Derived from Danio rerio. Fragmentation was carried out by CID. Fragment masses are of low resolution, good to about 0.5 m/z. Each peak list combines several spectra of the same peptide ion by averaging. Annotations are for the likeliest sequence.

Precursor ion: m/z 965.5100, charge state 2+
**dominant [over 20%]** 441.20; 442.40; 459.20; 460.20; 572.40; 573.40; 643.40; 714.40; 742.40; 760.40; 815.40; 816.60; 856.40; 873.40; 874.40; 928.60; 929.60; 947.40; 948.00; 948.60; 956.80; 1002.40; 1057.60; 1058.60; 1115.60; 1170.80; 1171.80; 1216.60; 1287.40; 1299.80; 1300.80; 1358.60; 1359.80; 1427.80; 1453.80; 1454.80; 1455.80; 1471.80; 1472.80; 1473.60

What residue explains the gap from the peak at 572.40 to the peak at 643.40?
The residue matching the gap of 71.00 is alanine (A), residue mass 71.04.

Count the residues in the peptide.
It contains 18 residues.

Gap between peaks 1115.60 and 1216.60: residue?
The gap equals 101.00 and corresponds to threonine (T), which has a residue mass of 101.05.

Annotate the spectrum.
y(4) 459.20, y(5) +L 572.40, y(6) +A 643.40, y(7) +A 714.40, y(8) +T 815.40, y(9) +L 928.60, y(10) +E 1057.60, y(11) +I 1170.80, y(12) +E 1299.80, y(13) +K 1427.80, b(7) 760.40, b(8) +I 873.40, b(9) +E 1002.40, b(10) +L 1115.60, b(11) +T 1216.60, b(13) +AA 1358.60, b(14) +L 1471.80, b(7)-18 742.40, b(8)-17 856.40, b(14)-18 1453.80, precursor-18(2+) 956.80, y(4) iso1 460.20, y(8) iso1 816.60, b(8) iso1 874.40, y(9) iso1 929.60, y(10) iso1 1058.60, y(11) iso1 1171.80, y(12) iso1 1300.80, b(14) iso1 1472.80

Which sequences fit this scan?
ATNSEKEIELTAALPSQK
Estimated confidence: 99%

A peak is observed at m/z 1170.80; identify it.
The ion y(11) gives the peak at m/z 1170.80; it corresponds to the last 11 residues (IELTAALPSQK), charge 1+.

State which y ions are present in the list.
y4, y5, y6, y7, y8, y9, y10, y11, y12 and y13.

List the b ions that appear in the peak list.
b7, b8, b9, b10, b11, b13 and b14.